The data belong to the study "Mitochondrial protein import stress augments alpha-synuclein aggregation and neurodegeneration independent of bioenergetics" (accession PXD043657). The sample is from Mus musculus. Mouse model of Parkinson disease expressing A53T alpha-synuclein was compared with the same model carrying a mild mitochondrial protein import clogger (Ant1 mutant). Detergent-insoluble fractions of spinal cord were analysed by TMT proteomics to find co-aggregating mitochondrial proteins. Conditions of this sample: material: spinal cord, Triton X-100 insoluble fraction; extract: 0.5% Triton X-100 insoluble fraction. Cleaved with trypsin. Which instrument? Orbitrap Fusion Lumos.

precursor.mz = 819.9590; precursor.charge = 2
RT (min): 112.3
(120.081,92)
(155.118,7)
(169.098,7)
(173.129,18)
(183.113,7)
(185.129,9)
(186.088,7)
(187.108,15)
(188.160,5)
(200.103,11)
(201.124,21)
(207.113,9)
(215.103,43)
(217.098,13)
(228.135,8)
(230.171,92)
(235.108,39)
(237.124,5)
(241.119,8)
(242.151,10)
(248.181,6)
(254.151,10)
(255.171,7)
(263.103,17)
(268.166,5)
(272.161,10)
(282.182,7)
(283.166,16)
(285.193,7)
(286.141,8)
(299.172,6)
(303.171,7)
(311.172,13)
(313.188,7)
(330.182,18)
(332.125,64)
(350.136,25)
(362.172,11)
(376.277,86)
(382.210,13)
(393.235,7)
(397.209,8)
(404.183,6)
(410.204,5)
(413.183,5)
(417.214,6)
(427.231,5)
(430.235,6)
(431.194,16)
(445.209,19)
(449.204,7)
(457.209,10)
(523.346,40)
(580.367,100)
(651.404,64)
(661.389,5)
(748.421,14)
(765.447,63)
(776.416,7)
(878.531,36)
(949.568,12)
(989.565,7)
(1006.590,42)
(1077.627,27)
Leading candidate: VDFSLAGALNAGFK[TMT6plex] (almost certain)
Mass error: +3.3 ppm | Cleavages seen: 12 of 13 | Taxon: Mus musculus | Order not fixed by the main ion series: V1-D2
Fragment annotation:
376.277,y1
523.346,y2
580.367,y3
651.404,y4
765.447,y5
878.531,y6
949.568,y7
1006.590,y8
1077.627,y9
215.103,b2
362.172,b3
449.204,b4
748.421,y5-17
989.565,y8-17
431.194,b4-18
187.108,a2
173.129,internal-SL-28
183.113,internal-SL-18
185.129,internal-LA
186.088,internal-NA
200.103,internal-AGA
201.124,internal-SL
207.113,internal-FS-28
217.098,internal-FS-18
228.135,internal-LN
235.108,internal-FS
242.151,internal-LAG
254.151,internal-SLA-18
263.103,internal-DF
272.161,internal-SLA
299.172,internal-ALN
313.188,internal-LAGA
332.125,internal-DFS-18
350.136,internal-DFS
120.081,imm. F
230.171,cleaved tag